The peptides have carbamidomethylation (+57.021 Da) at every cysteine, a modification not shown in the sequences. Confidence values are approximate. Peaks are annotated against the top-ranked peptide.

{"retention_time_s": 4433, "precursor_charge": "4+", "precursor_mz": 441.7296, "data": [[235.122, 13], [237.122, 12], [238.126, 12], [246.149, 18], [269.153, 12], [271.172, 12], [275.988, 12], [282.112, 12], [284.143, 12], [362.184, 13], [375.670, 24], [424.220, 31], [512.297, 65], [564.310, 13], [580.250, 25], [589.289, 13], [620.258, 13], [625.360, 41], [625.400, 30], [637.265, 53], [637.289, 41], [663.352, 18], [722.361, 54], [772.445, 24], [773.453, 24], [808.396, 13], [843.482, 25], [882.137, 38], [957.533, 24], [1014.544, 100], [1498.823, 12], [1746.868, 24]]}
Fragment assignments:
  238.126 a3
  271.172 y2-NH3
  282.112 b6-NH3²⁺
  512.297 y4
  564.310 y10²⁺
  580.250 b6
  637.265 b7
  772.445 y6
  773.453 y6 13C
  843.482 y7
  957.533 y8
  1014.544 y9
Peptide: GAHEGQGLGNAFLSHIR (90%)
PTMs: none
Molecular formula: C76H118N26O23
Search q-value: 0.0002
From protein: 50S ribosome-binding GTPase (D915_010510, A0A4E0QVM4)
Residues: 98-114
Taxon: Fasciola hepatica
Residues the ladder does not order: G1-Q6, F12-L13, S14-R17

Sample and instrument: Source species: Fasciola hepatica. Extracellular vesicles from 5 h adult worm excretory-secretory culture, concentrated by gravity flow dialysis (1000 kDa) and 0.2 µm filtered; in-solution trypsin digestion, C18 stage tip, nanoLC-ESI-MS/MS on Orbitrap Fusion, Mascot/Scaffold search. Experimental condition: material: extracellular vesicles from excretory-secretory products; time: adult stage, 5 h culture; extract: gravity flow dialysis isolation. The digest was prepared with trypsin.